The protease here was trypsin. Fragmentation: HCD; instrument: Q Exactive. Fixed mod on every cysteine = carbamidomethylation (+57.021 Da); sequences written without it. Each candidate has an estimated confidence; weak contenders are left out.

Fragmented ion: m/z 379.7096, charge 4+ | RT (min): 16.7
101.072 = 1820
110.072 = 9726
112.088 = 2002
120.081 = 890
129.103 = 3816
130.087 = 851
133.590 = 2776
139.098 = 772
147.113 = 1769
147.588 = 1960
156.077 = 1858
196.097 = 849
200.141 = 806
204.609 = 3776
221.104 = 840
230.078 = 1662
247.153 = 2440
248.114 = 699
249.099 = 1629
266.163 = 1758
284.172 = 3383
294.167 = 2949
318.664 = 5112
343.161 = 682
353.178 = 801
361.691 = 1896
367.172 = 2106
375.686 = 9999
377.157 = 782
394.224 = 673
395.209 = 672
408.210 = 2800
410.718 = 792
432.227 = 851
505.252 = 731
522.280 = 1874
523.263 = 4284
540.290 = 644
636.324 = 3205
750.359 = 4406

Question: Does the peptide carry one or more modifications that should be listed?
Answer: No modifications to list.

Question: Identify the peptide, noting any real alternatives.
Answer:
- RHNLDNLLQQHK - secure

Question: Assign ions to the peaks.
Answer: 375.686 b6++, 110.072 immonium H, 318.664 b5++, 750.359 b6, 523.263 y4-NH3, 129.103 y1-H2O, 204.609 b3++, 284.172 y2, 636.324 b5, 294.167 b2, 408.210 b3, 367.172 b6-NH3++, 112.088 immonium R-NH3, 147.588 b2++, 522.280 y4-H2O, 101.072 immonium Q, 147.113 y1, 266.163 y2-H2O, 230.078 internal DN, 130.087 y1-NH3, 432.227 b7++, 196.097 b3-NH3++, 343.161 internal NLD, 395.209 y3-NH3, 540.290 y4